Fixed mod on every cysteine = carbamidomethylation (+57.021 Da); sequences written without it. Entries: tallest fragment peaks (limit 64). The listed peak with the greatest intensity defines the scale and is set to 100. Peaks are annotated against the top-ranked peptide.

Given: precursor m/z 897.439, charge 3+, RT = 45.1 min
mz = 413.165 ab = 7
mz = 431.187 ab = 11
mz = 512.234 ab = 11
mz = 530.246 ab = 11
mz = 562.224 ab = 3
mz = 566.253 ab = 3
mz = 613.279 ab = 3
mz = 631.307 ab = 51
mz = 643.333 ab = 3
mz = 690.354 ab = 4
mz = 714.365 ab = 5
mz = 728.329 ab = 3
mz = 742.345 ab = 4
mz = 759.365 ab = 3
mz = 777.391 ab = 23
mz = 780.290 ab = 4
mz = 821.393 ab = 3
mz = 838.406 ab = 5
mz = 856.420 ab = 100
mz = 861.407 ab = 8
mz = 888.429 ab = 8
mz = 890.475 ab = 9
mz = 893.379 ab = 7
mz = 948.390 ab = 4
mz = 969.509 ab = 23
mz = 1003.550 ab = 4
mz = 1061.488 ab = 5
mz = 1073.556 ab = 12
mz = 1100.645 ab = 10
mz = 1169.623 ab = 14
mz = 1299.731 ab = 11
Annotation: 631.31 y(7), 759.37 y(8) +Q, 856.42 y(9) +P, 969.51 y(10) +I, 1169.62 y(12) +SI, 530.25 b(5), 643.33 b(6) +L, 714.37 b(7) +A, 861.41 b(8) +M[+15.9949], 742.35 y(8)-NH3, 838.41 y(9)-H2O, 821.39 y(16)-H2O 2+, 413.17 b(4)-H2O, 512.23 b(5)-H2O
Best match: DVDTVLAM[+15.9949]GIM[+15.9949]EDVSIIPQPAGDSGK (prob. 90%)
Formula: C113H188N28O43S2
Calculated monoisotopic mass: 2689.2826 Da
Cleavages seen: 9 of 25

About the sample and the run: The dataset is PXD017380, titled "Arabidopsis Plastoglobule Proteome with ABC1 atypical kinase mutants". The sample was prepared from Arabidopsis thaliana. Sample conditions: strain: Col-0; time: 2.5 weeks growth; medium: soil, 16 hour photoperiod. Proteins were subjected to digestion with trypsin. Acquisition instrument: Q Exactive.